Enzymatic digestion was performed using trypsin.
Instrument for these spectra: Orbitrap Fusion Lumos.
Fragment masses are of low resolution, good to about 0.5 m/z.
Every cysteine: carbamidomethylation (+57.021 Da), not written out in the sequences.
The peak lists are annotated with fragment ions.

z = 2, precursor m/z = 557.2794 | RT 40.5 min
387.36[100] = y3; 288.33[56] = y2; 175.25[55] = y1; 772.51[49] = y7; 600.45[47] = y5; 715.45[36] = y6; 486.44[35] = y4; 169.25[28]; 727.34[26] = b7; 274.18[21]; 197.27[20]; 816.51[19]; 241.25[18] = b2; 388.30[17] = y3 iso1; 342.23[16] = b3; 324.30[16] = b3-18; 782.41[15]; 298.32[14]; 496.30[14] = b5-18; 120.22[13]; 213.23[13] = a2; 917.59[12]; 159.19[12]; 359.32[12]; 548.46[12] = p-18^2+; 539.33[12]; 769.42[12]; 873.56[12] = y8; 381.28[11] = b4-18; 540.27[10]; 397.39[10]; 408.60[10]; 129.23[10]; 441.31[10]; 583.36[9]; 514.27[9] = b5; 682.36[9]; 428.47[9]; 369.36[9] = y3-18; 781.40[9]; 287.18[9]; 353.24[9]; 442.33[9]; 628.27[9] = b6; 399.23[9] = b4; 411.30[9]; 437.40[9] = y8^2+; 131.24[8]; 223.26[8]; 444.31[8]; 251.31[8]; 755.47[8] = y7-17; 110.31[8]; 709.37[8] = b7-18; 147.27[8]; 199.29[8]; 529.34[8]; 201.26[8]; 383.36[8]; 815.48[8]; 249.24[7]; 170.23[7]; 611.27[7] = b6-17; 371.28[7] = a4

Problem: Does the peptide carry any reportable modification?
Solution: Yep: cyclisation to pyroglutamate on the N-terminus.

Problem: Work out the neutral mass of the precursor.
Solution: 1112.544 Da, the result of (m/z minus 1.00728) times 2.

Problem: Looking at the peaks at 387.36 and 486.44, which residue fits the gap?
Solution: The spacing comes out at 99.08. That corresponds to valine (V), residue mass 99.07.

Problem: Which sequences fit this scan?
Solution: [-17.0265]-QETGDNVVIR (prob. 0.99)